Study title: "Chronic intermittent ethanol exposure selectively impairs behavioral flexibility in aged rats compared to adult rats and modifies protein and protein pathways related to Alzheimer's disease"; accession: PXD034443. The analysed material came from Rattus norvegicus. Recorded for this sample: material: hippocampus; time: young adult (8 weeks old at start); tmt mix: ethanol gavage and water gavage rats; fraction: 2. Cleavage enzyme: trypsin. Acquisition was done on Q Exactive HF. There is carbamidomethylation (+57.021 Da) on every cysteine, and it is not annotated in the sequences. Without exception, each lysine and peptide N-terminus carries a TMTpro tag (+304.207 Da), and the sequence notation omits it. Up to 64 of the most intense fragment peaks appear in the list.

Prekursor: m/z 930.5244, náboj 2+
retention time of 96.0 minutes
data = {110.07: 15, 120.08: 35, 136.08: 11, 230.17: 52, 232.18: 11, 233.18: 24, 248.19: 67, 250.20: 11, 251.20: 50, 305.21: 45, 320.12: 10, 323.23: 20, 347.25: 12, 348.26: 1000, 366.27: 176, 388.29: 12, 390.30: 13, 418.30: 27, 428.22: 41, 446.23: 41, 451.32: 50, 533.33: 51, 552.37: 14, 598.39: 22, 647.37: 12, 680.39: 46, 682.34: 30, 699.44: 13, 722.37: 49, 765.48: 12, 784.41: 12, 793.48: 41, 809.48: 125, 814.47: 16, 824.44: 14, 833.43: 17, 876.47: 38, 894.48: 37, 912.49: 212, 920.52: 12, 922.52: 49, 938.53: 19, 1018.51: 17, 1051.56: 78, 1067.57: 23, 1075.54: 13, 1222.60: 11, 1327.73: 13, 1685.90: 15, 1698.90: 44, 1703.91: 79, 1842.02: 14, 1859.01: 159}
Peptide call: LDFIEEPNFK [high]
Monoisotopic mass: 1859.0326 Da | Mass error: +0.9 ppm | Species: Rattus norvegicus | Observed mass: 1859.034 Da | Residues the ladder does not order: P7-N8
Interpreted peaks:
- 809.48: y4+
- 1051.56: b6+
- 533.33: b2+
- 451.32: y1+
- 922.52: b5+
- 680.39: b3+
- 305.21: tag ion
- 793.48: b4+
- 120.08: immonium F
- 418.30: b1+
- 1067.57: y6+
- 598.39: y2+
- 938.53: y5+
- 1327.73: y8+
- 390.30: a1+
- 920.52: y5-H2O+
- 765.48: a4+